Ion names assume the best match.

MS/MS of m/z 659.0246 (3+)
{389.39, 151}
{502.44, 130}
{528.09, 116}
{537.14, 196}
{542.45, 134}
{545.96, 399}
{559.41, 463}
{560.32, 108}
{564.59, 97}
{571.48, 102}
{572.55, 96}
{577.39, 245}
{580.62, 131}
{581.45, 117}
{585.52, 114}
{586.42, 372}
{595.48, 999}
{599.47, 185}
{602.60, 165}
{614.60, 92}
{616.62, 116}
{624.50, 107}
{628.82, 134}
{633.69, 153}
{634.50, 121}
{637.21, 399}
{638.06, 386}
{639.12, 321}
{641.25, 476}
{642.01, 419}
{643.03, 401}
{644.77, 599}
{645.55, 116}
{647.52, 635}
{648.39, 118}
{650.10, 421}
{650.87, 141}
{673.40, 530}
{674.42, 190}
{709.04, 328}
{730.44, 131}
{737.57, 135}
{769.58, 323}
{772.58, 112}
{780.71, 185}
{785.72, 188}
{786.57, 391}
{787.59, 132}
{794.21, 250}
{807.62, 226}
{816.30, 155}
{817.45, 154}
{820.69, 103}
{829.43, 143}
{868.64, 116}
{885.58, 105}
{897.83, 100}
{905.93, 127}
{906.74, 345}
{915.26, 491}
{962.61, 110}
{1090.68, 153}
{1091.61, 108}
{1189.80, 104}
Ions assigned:
- y3, 389.39
- y4, 502.44
- y5, 559.41
- y6, 673.40
- y7, 786.57
- y8, 885.58
- y15(2+), 780.71
- y16(2+), 816.30
- b8, 730.44
- b12, 1090.68
- b12(2+), 545.96
- b13, 1189.80
- b13(2+), 595.48
- b15(2+), 709.04
- b17(2+), 794.21
- b18(2+), 829.43
- b19(2+), 915.26
- y5-NH3, 542.45
- y8-NH3, 868.64
- b18-H2O(2+), 820.69
- y5 M+1, 560.32
- y6 M+1, 674.42
- y7 M+1, 787.59
- b12 M+1, 1091.61
Candidate sequences:
- GSSLASRASSGEVLNGLAK(+43.01)K 90%
Modifications: carbamylation on K19
Formula: C81H143N27O30
Theoretical neutral mass: 1974.0494 Da
Mass error: +1.3 ppm
Explained intensity: 40%
Bond coverage: 11 of 19
Organism: Bacillus subtilis
Measured neutral mass: 1974.052 Da
Residues whose order the peaks leave open: G1-L4, S6-A8, S9-E12

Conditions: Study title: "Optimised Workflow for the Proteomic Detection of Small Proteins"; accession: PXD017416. The sample was obtained from Bacillus subtilis subsp. subtilis str. 168. The sample: strain: 168 trp+; material: cells; extract: Lys-C digest; method: LTQ Orbitrap Elite, CID. Note that fragmentation was by CID. Fragments were measured at unit resolution, so match them within 0.5 m/z.